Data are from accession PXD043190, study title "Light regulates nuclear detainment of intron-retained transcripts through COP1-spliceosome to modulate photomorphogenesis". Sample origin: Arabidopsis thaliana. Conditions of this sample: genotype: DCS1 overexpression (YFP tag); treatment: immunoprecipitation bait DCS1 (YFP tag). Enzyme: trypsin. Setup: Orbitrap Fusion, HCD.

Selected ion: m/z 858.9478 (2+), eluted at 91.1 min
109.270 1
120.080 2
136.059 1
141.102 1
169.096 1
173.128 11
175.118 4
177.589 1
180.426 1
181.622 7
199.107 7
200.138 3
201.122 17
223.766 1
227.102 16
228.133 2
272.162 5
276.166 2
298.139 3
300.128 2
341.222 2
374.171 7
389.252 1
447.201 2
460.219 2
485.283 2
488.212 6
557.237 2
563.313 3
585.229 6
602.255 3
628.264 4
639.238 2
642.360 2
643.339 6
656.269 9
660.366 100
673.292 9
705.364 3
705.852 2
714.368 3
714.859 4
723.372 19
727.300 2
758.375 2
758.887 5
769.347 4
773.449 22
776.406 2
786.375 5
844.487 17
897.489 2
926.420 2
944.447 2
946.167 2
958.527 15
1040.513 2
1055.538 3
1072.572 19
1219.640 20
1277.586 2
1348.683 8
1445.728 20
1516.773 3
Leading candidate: SLAPEFNNAIPSSLTR
Match confidence: 99%
Mods: none; Formula: C75H121N21O25; Precursor mass error: -1.9 ppm; Matched intensity: 83%; Bond coverage: 13 of 15; Peptide ends: one end was not made by the enzyme; Order taken from the database: S1-L2
Peak labels: [(175.12, "y1"), (276.17, "y2"), (389.25, "y3"), (563.31, "y5"), (660.37, "y6"), (773.45, "y7"), (844.49, "y8"), (958.53, "y9"), (1072.57, "y10"), (1219.64, "y11"), (1348.68, "y12"), (1445.73, "y13"), (723.37, "y13 2+"), (1516.77, "y14"), (758.89, "y14 2+"), (201.12, "b2"), (272.16, "b3"), (944.45, "b9"), (642.36, "y6-H2O"), (643.34, "y6-NH3"), (1055.54, "y10-NH3"), (714.37, "y13-H2O 2+"), (714.86, "y13-NH3 2+"), (173.13, "a2"), (141.10, "internal AP-CO"), (169.10, "internal AP"), (199.11, "internal PE-CO"), (227.10, "internal PE"), (298.14, "internal APE"), (300.13, "internal NNA"), (374.17, "internal PEF"), (447.20, "internal FNNA"), (488.21, "internal PEFN"), (602.26, "internal PEFNN"), (673.29, "internal PEFNNA"), (120.08, "imm. F")]